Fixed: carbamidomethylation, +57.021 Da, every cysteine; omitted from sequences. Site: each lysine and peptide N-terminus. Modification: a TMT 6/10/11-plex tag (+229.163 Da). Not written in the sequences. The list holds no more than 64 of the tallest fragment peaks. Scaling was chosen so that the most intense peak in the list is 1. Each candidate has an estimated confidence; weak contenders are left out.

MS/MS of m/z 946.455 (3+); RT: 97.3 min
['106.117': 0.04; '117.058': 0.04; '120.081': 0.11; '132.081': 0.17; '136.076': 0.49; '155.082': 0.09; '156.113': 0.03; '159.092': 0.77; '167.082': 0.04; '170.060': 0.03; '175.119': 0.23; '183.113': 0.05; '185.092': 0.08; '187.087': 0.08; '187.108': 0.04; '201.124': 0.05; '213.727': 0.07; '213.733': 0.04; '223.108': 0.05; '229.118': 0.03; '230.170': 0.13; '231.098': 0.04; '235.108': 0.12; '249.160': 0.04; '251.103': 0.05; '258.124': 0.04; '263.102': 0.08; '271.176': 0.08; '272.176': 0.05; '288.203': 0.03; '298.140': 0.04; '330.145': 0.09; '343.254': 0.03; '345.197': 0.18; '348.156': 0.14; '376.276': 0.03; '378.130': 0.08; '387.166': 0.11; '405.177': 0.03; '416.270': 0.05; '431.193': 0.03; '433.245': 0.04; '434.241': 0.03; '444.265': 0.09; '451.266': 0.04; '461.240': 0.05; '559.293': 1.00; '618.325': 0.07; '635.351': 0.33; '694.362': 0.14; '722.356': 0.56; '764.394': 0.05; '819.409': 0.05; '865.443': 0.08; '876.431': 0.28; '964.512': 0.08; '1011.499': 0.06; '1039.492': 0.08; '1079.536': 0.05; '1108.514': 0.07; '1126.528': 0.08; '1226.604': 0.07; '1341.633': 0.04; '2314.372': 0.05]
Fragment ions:
175.119,y1 +R
288.203,y2 +L
451.266,y3 +Y
635.351,y5 +PS
764.394,y6 +E
865.443,y7 +T
964.512,y8 +V
1079.536,y9 +D
1226.604,y10 +F
1341.633,y11 +D
345.197,b1 +D
444.265,b2 +V
559.293,b3 +D
722.356,b4 +Y
819.409,b5 +P
876.431,b6 +G
1039.492,b7 +Y
1126.528,b8 +S
271.176,y2-17
434.241,y3-17
618.325,y5-17
1108.514,b8-18
416.270,a2
694.362,a4
1011.499,a7
155.082,int. PG
167.082,int. PS-18
183.113,int. VT-18
185.092,int. PS
201.124,int. VT
223.108,int. YS-28
229.118,int. LD
231.098,int. TE
235.108,int. DF-28
251.103,int. YS
258.124,int. AW
263.102,int. DF
330.145,int. PSY-18
348.156,int. PSY
378.130,int. DFD
405.177,int. PGYS
461.240,int. PSYL
120.081,immonium F
136.076,immonium Y
159.092,immonium W
230.170,intact tag
Proposed sequence: DVDYPGYSAWLDFDVTEPSYLR
How sure: 0.99
Chemical formula: C129[13C]4H186N27[15N]O41
Monoisotopic mass: 2836.3435 Da
Bonds covered: 18 of 21
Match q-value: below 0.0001
Neutral mass: 2836.343 Da
Stretches of unproven order: A9-L11, P18-S19

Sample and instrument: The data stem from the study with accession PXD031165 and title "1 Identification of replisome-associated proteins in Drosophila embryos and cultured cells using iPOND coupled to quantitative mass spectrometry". Sample: Drosophila melanogaster. Sample details: material: whole embryos; time: 3-5 h after egg laying (post-MZT); extract: iPOND streptavidin pull-down of EdU-labelled nascent chromatin; multiplexed conditions: EdU pulse and thymidine chase replicates. Proteins were proteolysed with trypsin. Fragmentation method: HCD.